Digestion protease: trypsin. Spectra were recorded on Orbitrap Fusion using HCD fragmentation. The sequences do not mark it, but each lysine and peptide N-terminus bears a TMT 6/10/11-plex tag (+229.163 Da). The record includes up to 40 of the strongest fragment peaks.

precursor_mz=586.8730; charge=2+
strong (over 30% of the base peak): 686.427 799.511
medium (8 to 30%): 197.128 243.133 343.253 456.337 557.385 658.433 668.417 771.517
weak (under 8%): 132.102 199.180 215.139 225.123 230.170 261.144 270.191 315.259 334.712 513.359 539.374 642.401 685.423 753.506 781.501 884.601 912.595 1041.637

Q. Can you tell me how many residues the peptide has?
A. The peptide is 8 residues long.

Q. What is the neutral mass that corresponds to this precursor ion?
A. Taking the proton mass 1.00728 off the m/z and then multiplying by 2 gives 1171.731 Da.

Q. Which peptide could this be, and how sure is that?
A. ILTEILEL - 90%

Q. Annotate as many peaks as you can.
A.
| m/z | ion |
|---|---|
| 132.102 | y1 |
| 197.128 | int. LT-H2O |
| 215.139 | int. LT |
| 230.170 | cleaved tag |
| 243.133 | y2-H2O |
| 261.144 | y2 |
| 315.259 | a1 |
| 343.253 | b1 |
| 456.337 | b2 |
| 539.374 | b3-H2O |
| 557.385 | b3 |
| 658.433 | a4 |
| 668.417 | b4-H2O |
| 686.427 | b4 |
| 771.517 | a5 |
| 781.501 | b5-H2O |
| 799.511 | b5 |
| 884.601 | a6 |
| 912.595 | b6 |
| 1041.637 | b7 |

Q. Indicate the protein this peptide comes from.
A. Phosphomannomutase (Pmm2, Q9VTZ6), residues 247 to 254.

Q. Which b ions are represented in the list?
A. b1, b2, b3, b4, b5, b6 and b7.